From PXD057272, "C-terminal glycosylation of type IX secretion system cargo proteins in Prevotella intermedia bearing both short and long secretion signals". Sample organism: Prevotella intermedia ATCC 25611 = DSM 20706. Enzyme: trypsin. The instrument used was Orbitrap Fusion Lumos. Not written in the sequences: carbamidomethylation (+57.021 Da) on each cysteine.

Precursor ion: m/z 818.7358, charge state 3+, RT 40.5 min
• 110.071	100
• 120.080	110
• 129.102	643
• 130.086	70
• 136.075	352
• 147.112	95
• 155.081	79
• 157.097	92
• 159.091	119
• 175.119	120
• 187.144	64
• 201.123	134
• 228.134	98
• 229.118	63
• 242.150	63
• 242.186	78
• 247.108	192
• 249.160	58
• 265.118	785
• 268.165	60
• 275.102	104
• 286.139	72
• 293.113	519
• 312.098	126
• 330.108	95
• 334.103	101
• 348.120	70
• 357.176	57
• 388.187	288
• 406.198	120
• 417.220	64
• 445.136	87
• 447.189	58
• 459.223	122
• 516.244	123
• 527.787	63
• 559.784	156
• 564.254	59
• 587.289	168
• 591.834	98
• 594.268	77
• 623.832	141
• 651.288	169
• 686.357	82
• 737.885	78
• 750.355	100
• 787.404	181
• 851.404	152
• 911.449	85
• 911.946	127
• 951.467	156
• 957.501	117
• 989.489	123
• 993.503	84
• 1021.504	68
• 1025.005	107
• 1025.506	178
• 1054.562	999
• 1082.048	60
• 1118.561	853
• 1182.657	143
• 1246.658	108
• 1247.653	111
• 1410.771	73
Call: EYLAGVEW[Dioxidation]DIKPGITVSM[Oxidation]GGQR, probability 85%
Theoretical neutral mass: 2453.1897 Da; Precursor mass error: -1.7 ppm; Share of listed intensity explained: 86%; Bond coverage: 14 of 21; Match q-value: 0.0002; Neutral mass: 2453.186 Da; Order not fixed by the main ion series: E1-Y2, G5-V6, E7-W8, D9-I10, G13-I14, G19-Q21
Marked peaks:
• 110.071	100 n/a
• 120.080	110 n/a
• 129.102	643 int. GV-CO
• 130.086	70 n/a
• 136.075	352 Imm-Y
• 147.112	95 n/a
• 155.081	79 int. PG
• 157.097	92 int. GV
• 159.091	119 Imm-W
• 175.119	120 y(1)
• 187.144	64 n/a
• 201.123	134 int. TV
• 228.134	98 int. AGV
• 229.118	63 int. VE
• 242.150	63 int. LAG
• 242.186	78 int. IK
• 247.108	192 n/a
• 249.160	58 n/a
• 265.118	785 a(2)
• 268.165	60 int. PGI
• 275.102	104 b(2)-H2O
• 286.139	72 int. GVE
• 293.113	519 b(2)
• 312.098	126 n/a
• 330.108	95 int. EW[Dioxidation]-H2O
• 334.103	101 int. W[Dioxidation]D
• 348.120	70 int. EW[Dioxidation]
• 357.176	57 int. AGVE
• 388.187	288 b(3)-H2O
• 406.198	120 b(3)
• 417.220	64 y(4)
• 445.136	87 n/a
• 447.189	58 int. VEW[Dioxidation]
• 459.223	122 b(4)-H2O
• 516.244	123 b(5)-H2O
• 527.787	63 y(11)-CH4SO²⁺
• 559.784	156 y(11)²⁺
• 564.254	59 y(5)
• 587.289	168 y(6)-CH4SO
• 591.834	98 y(12)-CH4SO²⁺
• 594.268	77 n/a
• 623.832	141 y(12)²⁺
• 651.288	169 y(6)
• 686.357	82 y(7)-CH4SO
• 737.885	78 y(14)²⁺
• 750.355	100 y(7)
• 787.404	181 y(8)-CH4SO
• 851.404	152 y(8)
• 911.449	85 y(16)²⁺
• 911.946	127 y(16)²⁺ iso1
• 951.467	156 n/a
• 957.501	117 n/a
• 989.489	123 y(18)²⁺
• 993.503	84 n/a
• 1021.504	68 y(10)
• 1025.005	107 y(19)²⁺
• 1025.506	178 y(19)²⁺ iso1
• 1054.562	999 y(11)-CH4SO
• 1082.048	60 n/a
• 1118.561	853 y(11)
• 1182.657	143 y(12)-CH4SO
• 1246.658	108 y(12)
• 1247.653	111 y(12) iso1
• 1410.771	73 y(14)-CH4SO